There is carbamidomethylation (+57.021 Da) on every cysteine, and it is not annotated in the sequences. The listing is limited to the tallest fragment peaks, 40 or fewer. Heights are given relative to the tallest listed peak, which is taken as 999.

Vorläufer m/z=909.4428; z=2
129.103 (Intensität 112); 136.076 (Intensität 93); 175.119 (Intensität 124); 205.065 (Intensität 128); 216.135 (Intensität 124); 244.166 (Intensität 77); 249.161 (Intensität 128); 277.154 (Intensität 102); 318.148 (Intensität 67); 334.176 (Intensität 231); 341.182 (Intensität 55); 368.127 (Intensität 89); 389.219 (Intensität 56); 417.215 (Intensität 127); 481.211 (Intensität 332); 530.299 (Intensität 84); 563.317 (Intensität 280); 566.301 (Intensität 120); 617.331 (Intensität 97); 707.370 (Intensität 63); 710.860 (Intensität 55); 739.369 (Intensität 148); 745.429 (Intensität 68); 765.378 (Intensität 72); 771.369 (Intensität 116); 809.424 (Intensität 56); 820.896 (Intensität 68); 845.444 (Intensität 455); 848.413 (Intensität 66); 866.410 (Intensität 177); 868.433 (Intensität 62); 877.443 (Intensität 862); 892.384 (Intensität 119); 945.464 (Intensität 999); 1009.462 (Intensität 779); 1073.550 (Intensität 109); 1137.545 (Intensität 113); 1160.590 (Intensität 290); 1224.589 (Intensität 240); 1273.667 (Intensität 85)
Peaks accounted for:
Y immonium	136.076
y1	175.119
a2	249.161
b2	277.154
internal-GM(ox)I	318.148
b3	334.176
internal-YGM(ox)	368.127
b4-CH4SO	417.215
b4	481.211
b5-CH4SO	530.299
y5	563.317
b6-CH4SO	617.331
y14-CH4SO++	739.369
b7-CH4SO	745.429
y7	765.378
y14++	771.369
b7	809.424
y8-CH4SO	848.413
p-CH4SO++	877.443
y9-CH4SO	945.464
y9	1009.462
y11-CH4SO	1160.590
y11	1224.589
y12-CH4SO	1273.667
Candidates, best first:
1) LYGM(ox)ISKPM(ox)SDTSTVR: 99%
Monoisotopic mass: 1816.8699 Da
Protein's organism: Clostridioides difficile
Observed mass: 1816.871 Da
Order not shown by the fragments: L1-Y2, S6-K7, P8-M9, S10-D11, T12-V15

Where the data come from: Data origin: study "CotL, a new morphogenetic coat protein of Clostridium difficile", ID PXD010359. Derived from Clostridioides difficile 630. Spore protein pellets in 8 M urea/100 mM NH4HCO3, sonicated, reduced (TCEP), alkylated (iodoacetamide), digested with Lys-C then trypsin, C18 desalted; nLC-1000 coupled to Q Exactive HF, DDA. Experimental condition: strain: 630; material: spores; extract: total spore proteins, urea 8 M. For digestion, trypsin was used. Spectra were recorded on Q Exactive HF using HCD fragmentation.